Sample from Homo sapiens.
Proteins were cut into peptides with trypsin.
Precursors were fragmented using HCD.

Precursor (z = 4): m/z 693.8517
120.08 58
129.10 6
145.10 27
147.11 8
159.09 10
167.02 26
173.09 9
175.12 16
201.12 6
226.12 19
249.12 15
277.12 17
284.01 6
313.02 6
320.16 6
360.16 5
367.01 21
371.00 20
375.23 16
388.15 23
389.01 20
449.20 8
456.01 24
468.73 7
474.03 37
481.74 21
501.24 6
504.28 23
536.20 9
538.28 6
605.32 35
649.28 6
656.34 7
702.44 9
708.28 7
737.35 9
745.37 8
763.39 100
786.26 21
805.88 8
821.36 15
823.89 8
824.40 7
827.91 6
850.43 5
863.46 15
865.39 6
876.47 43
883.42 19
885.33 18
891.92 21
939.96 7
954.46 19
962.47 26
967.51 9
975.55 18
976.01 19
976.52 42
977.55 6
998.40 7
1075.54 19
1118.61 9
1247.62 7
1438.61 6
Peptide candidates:
1. TAFESGDLPQAASHLQELLASTESIR isolated at M+1, 90%
Formula: C119H191N33O43 | Backbone bonds with an ion: 14 of 25 | Protein's organism: Homo sapiens | Measured neutral mass: 2771.378 Da (M+1 peak)
Annotated peaks:
imm(F)	120.08
a2	145.10
b2	173.09
y1	175.12
SI internal	201.12
PQ internal	226.12
FE-CO internal	249.12
FE internal	277.12
b3	320.16
y3	375.23
b4	449.20
y4	504.28
y5	605.32
b7	708.28
y7-H2O	745.37
y7	763.39
b8	821.36
y16++	863.46
y8	876.47
b17++	891.92
b18-NH3++	939.96
y18-NH3++	967.51
y18++	976.01
y18++ isotope	976.52
y10	1118.61